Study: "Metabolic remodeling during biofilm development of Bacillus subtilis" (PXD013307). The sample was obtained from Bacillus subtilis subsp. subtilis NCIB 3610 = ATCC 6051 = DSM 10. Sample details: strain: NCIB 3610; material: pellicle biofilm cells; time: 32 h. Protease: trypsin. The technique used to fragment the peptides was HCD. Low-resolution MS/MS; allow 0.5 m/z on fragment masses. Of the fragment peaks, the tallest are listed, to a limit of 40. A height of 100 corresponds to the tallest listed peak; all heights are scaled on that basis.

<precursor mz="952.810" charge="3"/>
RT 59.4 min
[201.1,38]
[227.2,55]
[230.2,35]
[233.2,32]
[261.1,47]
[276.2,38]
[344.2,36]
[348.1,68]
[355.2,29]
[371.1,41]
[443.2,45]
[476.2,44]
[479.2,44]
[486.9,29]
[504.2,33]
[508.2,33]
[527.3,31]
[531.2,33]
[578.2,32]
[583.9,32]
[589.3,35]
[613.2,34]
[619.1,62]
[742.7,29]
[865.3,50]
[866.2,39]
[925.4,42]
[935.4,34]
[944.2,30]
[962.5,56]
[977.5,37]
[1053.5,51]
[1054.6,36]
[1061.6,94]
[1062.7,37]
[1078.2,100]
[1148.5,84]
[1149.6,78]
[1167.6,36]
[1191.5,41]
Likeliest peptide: PTDGHGGFGVGALSLDNISPVFVDVEEK (prob. 0.90)
PTMs: none | Molecular formula: C127H194N32O43 | Calculated monoisotopic mass: 2855.3978 Da | Intensity explained: 37% | Bond coverage: 11 of 27 | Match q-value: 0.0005 | From protein: Uncharacterized protein YwhD (ywhD, P70996) | Residues: 18-45 | Species: Bacillus subtilis | Peptide ends: one end was not made by the enzyme
Fragment annotation: 276.2 = y2, 371.1 = b4, 504.2 = y4, 508.2 = b5, 527.3 = b12^2, 583.9 = b13^2, 619.1 = y5, 865.3 = y7, 925.4 = b10, 1053.5 = b12, 1054.6 = b12+i, 1061.6 = y9, 1062.7 = y9+i, 1148.5 = y10